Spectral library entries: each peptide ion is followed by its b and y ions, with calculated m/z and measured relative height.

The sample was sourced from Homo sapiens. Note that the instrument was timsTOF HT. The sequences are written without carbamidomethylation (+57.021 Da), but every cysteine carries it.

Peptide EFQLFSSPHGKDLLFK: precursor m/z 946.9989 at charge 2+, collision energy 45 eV
294.181 999 y2+
405.177 678 b3+
518.261 769 b4+
520.349 723 y4+
635.376 482 y5+
820.493 379 y7+
839.393 482 b7+
1054.604 907 y9+
1073.505 333 b9+
1141.636 632 y10+
1373.648 804 b12+
1486.733 551 b13+

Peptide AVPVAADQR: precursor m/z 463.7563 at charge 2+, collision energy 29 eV
303.178 512 y2+
489.242 479 y4+
560.279 999 y5+
659.347 504 y6+
756.400 579 y7+

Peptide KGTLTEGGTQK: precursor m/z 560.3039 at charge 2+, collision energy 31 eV
490.262 319 y5+
501.303 630 b5+
619.305 588 y6+
687.367 999 b7+
833.436 470 y8+
845.436 579 b9+
991.505 327 y10+

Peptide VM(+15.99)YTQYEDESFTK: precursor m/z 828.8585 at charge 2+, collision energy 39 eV
410.174 899 b3+
511.222 387 b4+
611.304 999 y5+
639.281 337 b5+
855.373 412 y7+
1018.436 500 y8+
1046.414 674 b8+
1146.495 450 y9+
1175.456 387 b9+
1247.543 487 y10+
1262.488 312 b10+
1410.606 425 y11+

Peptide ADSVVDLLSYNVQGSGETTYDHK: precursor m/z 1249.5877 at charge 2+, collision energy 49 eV
284.172 353 y2+
472.240 706 b5+
562.262 989 y4+
587.267 999 b6+
663.310 444 y5+
700.351 676 b7+
813.435 656 b8+
893.400 262 y7+
900.467 293 b9+
950.421 504 y8+
1037.453 404 y9+
1063.531 525 b10+
1094.475 454 y10+
1222.533 383 y11+
1276.642 474 b12+
1321.602 394 y12+
1435.645 424 y13+
1598.708 979 y14+
1685.740 464 y15+

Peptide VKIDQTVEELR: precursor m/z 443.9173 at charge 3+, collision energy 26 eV
417.246 811 y3+
546.288 912 y4+
645.357 637 y5+
685.388 999 b6+
784.456 594 b7+

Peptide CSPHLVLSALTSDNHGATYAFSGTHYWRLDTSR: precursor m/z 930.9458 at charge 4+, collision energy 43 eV
363.199 483 y3+
404.213 741 b7++
482.182 387 b4+
539.789 524 b10++
595.266 475 b5+
807.418 218 b7+
813.395 935 y13++
816.894 999 b15++
930.445 596 y15++
931.447 644 b18++
980.969 234 y16++
1044.998 387 y18++
1381.678 435 b13+

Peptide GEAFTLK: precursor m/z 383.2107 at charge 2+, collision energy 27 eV
260.197 118 y2+
361.245 566 y3+
506.225 68 b5+
508.313 546 y4+
579.350 999 y5+
708.393 168 y6+

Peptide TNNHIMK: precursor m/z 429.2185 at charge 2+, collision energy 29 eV
216.098 783 b2+
278.153 545 y2+
330.141 386 b3+
391.237 999 y3+
467.200 454 b4+
528.296 545 y4+
580.284 693 b5+
642.339 579 y5+
711.324 704 b6+
756.382 806 y6+

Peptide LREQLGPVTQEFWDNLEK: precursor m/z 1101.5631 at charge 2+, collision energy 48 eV
270.192 234 b2+
276.155 386 y2+
389.239 265 y3+
399.235 193 b3+
503.282 999 y4+
527.294 144 b4+
618.309 449 y5+
640.378 413 b5+
697.399 211 b6+
804.389 200 y6+
893.520 343 b8+
951.457 193 y7+
994.568 260 b9+
1080.500 88 y8+
1122.627 182 b10+
1208.558 117 y9+
1251.669 72 b11+
1309.606 110 y10+
1398.738 99 b12+
1408.674 61 y11+
1505.727 65 y12+
1562.749 70 y13+
1584.817 128 b13+
1699.844 74 b14+

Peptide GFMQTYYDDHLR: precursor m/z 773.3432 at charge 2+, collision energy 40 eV
425.262 614 y3+
540.289 799 y4+
565.244 999 b5+
655.316 671 y5+
728.307 428 b6+
818.379 628 y6+
981.442 685 y7+
1082.490 628 y8+
1210.549 828 y9+
1341.589 528 y10+
1371.567 528 b11+

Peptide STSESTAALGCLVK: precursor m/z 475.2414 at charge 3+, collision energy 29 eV
359.265 660 y3+
416.241 880 y8++
519.296 542 y4+
576.317 626 y5+
689.401 796 y6+
760.439 999 y7+
831.476 745 y8+

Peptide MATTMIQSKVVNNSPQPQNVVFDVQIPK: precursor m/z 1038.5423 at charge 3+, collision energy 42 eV
244.166 319 y2+
304.133 244 b3+
357.250 303 y3+
405.180 358 b4+
485.308 224 y4+
536.221 350 b5+
584.377 228 y5+
643.859 134 y11++
649.305 401 b6+
652.839 319 b12++
692.385 999 y12++
699.404 378 y6+
709.860 252 b13++
753.376 319 b14++
777.363 370 b7+
801.903 263 b15++
804.941 841 y14++
846.472 319 y7+
848.457 378 y15++
864.395 197 b8+
865.932 201 b16++
905.478 311 y16++
945.540 275 y8+
962.500 197 y17++
978.487 260 b18++
992.490 322 b9+
1012.034 393 y18++
1035.509 228 b19++
1044.609 252 y9+
1061.568 114 y19++
1085.043 425 b20++
1091.559 389 b10+
1125.616 173 y20++
1134.577 279 b21++
1158.652 161 y10+
1169.132 177 y21++
1190.627 421 b11+
1208.112 216 b22++
1233.161 555 y22++
1265.625 338 b23++
1286.710 142 y11+
1289.703 311 y23++
1304.670 205 b12+
1315.159 189 b24++
1355.223 130 y24++
1379.189 224 b25++
1383.763 393 y12+
1405.747 287 y25++
1418.713 275 b13+
1435.731 228 b26++
1484.257 173 b27++
1505.745 315 b14+
1608.874 185 y14+

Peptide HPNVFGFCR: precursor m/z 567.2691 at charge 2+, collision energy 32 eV
235.119 642 b2+
335.150 507 y2+
349.162 428 b3+
448.230 371 b4+
482.218 271 y3+
539.240 614 y4+
595.299 300 b5+
652.320 321 b6+
686.308 278 y5+
785.376 792 y6+
899.419 421 y7+
959.419 357 b8+
996.472 999 y8+